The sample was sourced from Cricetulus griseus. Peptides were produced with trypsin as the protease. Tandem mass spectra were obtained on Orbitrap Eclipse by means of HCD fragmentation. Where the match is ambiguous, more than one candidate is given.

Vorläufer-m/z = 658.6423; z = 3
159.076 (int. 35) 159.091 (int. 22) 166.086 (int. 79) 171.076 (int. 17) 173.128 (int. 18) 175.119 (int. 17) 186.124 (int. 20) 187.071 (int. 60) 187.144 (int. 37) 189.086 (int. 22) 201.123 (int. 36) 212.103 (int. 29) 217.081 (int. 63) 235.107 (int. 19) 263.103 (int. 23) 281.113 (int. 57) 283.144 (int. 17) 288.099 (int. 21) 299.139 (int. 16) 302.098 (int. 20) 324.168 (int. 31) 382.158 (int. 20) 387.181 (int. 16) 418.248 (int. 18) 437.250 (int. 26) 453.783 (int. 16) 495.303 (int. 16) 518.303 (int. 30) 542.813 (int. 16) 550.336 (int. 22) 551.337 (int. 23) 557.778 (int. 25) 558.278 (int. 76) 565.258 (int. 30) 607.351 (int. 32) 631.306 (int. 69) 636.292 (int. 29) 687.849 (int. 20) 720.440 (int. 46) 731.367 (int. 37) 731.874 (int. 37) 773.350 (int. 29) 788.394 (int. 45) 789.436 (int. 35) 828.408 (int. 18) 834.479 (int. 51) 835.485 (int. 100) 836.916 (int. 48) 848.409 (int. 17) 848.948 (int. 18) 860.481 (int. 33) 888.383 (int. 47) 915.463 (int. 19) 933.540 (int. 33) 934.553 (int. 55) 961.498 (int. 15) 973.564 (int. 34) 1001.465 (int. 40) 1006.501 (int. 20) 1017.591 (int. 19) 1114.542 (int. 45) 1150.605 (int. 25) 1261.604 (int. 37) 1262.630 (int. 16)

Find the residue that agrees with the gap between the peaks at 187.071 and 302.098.
The separation is 115.027, consistent with aspartate (D) at residue mass 115.027.

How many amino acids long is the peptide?
A total of 17 residues.

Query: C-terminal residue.
Arginine [R].

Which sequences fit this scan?
ADDPNSIFLIDHAWTCR 99%

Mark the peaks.
175.119 [y1], 565.258 [y4], 636.292 [y5], 773.350 [y6], 387.181 [y6^2], 888.383 [y7], 1001.465 [y8], 1114.542 [y9], 557.778 [y9^2], 1261.604 [y10], 631.306 [y10^2], 687.849 [y11^2], 731.367 [y12^2], 788.394 [y13^2], 836.916 [y14^2], 558.278 [y14^3], 187.071 [b2], 302.098 [b3], 828.408 [y14-NH3^2], 159.076 [a2], 159.091 [W immonium], 731.874 [y12^2 13C]